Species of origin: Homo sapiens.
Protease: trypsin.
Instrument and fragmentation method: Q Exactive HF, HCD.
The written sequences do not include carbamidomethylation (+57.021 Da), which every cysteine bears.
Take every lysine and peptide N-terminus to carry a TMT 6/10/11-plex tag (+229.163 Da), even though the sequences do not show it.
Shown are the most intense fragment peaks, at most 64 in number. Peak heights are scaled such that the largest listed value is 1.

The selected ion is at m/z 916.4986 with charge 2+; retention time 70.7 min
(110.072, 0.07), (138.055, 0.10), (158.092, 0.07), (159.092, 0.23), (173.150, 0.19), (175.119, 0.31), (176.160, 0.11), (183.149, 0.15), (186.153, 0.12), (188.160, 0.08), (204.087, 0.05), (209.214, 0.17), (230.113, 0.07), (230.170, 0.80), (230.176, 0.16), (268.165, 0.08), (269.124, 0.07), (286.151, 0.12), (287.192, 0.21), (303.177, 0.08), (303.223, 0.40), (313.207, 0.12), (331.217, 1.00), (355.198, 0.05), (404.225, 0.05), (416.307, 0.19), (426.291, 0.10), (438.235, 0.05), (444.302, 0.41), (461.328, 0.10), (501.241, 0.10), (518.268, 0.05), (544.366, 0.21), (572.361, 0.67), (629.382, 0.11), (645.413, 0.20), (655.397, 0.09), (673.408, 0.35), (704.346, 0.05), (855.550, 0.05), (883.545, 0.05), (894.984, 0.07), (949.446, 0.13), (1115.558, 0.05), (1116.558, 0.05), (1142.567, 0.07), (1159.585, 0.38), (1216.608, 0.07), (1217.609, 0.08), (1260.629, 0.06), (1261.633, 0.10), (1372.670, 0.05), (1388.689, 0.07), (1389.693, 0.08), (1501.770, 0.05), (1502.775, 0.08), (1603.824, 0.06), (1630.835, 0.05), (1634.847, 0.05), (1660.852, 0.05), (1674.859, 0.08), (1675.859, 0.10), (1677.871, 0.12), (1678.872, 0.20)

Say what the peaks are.
- y1 +R, 175.12
- y2 +Q, 303.18
- y3 +T, 404.23
- y4 +N, 518.27
- y5 +W, 704.35
- y8 +GST, 949.45
- y10 +PI, 1159.59
- y11 +T, 1260.63
- y12 +Q, 1388.69
- y13 +I, 1501.77
- b1 +T, 331.22
- b2 +I, 444.30
- b3 +Q, 572.36
- b4 +T, 673.41
- b6 +PI, 883.55
- y1-NH3, 158.09
- y2-NH3, 286.15
- y4-NH3, 501.24
- y10-NH3, 1142.57
- b2-H2O, 426.29
- b4-H2O, 655.40
- a1, 303.22
- a2, 416.31
- a3, 544.37
- a4, 645.41
- a6, 855.55
- QT internal, 230.11
- PIG internal, 268.17
- PIGS internal, 355.20
- imm(W), 159.09
- cleaved tag, 230.17
- y11+i, 1261.63
- y12+i, 1389.69
- y13+i, 1502.78

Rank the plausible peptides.
TIQTPIGSTWNTQR (confidence 0.99)